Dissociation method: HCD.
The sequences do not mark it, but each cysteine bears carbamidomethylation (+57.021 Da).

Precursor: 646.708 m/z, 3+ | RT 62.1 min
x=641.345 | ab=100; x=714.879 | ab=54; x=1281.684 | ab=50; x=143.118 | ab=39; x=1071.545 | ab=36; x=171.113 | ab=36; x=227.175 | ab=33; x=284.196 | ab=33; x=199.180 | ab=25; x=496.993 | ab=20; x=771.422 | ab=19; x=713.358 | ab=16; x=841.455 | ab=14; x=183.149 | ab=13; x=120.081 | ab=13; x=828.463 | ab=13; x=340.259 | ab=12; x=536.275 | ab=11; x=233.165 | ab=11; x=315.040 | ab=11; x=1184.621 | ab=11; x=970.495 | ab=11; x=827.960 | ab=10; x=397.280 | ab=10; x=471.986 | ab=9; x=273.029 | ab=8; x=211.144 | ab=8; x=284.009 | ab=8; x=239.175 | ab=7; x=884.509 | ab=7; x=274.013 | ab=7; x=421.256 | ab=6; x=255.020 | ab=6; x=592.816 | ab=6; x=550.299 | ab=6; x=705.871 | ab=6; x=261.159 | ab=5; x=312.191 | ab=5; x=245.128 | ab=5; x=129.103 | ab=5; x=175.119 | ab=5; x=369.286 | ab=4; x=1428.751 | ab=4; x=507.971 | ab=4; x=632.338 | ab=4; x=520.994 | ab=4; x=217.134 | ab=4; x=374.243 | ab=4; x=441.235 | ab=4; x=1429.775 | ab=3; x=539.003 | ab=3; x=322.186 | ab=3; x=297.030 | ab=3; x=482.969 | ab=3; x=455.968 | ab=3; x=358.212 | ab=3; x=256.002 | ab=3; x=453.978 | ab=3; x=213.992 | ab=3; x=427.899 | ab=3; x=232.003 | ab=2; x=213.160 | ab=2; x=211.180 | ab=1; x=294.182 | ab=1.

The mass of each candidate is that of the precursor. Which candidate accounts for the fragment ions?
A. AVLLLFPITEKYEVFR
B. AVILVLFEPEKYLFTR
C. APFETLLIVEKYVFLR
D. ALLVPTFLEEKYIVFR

A - AVLLLFPITEKYEVFR. In terms of matched b and y ions, the counts are 21 for A, 7 for B, 1 for C and 5 for D.

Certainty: 0.99
Peaks accounted for: y10^2 = 641.345, y11^2 = 714.879, y10 = 1281.684, a2 = 143.118, y8 = 1071.545, b2 = 171.113, int. LL = 227.175, b3 = 284.196, int. LL-CO = 199.180, y12^2 = 771.422, y5 = 713.358, y6 = 841.455, int. PI-CO = 183.149, F immonium = 120.081, y13^2 iso1 = 828.463, int. LLL = 340.259, y8^2 = 536.275, int. LF-CO = 233.165, y9 = 1184.621, y7 = 970.495, y13^2 = 827.960, b4 = 397.280, int. PI = 211.144, y14^2 = 884.509, y3 = 421.256, y9^2 = 592.816, y4 = 550.299, y11-H2O^2 = 705.871, int. LF = 261.159, int. PIT = 312.191, int. FP = 245.128, y1 = 175.119, a4 = 369.286, y11 = 1428.751, y10-H2O^2 = 632.338, int. FP-CO = 217.134, int. LLF = 374.243, int. PITE = 441.235, y2 = 322.186, int. LFP = 358.212, int. VL = 213.160, int. PIT-H2O = 294.182